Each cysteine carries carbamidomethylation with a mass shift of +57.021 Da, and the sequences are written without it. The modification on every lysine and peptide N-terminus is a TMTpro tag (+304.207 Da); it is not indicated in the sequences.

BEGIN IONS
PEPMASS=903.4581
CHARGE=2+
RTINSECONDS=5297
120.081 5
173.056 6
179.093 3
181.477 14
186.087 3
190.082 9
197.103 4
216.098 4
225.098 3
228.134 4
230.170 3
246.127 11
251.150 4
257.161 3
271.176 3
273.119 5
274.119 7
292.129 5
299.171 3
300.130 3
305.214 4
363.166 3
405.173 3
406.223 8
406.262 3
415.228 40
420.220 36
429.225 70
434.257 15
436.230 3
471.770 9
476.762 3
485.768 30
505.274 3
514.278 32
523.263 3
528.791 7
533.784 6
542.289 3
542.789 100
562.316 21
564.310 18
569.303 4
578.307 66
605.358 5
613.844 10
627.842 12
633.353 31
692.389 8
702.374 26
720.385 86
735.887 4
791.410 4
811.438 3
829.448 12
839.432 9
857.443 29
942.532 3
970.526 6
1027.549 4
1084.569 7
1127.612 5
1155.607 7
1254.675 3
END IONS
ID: EQASHLGGAVFSGAGN
Assignment confidence: confident, 99%
Elemental formula: C71[13C]7H121N21[15N]2O26
Calculated mass: 1804.9029 Da
Intensity explained: 63%
Neutral mass: 1804.902 Da
Specificity: one end was not made by the enzyme
Order not shown by the fragments: S12-A14, G15-N16
Labelled peaks: 542.789 is b8(2+); 720.385 is b4; 578.307 is b9(2+); 633.353 is b3; 857.443 is b5; 702.374 is b4-H2O; 562.316 is b2; 434.257 is b1; 627.842 is b10(2+); 829.448 is a5; 190.082 is y2; 839.432 is b5-H2O; 692.389 is a4; 1084.569 is b8; 274.119 is FSG-H2O internal; 1155.607 is b9; 173.056 is y2-NH3; 533.784 is b8-H2O(2+); 970.526 is b6; 605.358 is a3; 273.119 is SGAG internal; 120.081 is imm(F); 1127.612 is a9; 292.129 is FSG internal; 228.134 is LGG internal; 197.103 is SH-CO internal; 305.214 is tag ion; 1027.549 is b7; 216.098 is SGA internal; 735.887 is b12-H2O(2+); 251.150 is HL internal; 569.303 is b9-H2O(2+); 942.532 is a6; 405.173 is y5; 186.087 is GGA internal; 406.262 is a1; 363.166 is FSGA internal; 225.098 is SH internal; 300.130 is y4-H2O; 299.171 is LGGA internal; 1254.675 is b10

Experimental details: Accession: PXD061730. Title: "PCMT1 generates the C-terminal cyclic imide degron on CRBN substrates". Organisms in this study: Homo sapiens and Mus musculus. Recorded for this sample: run type: fraction series; material: hippocampus; tmt channels: wild type and Crbn knockout mice (4 each); fraction: 4. Proteolysis: trypsin. The instrument in this experiment was Orbitrap Eclipse; ions were fragmented by HCD.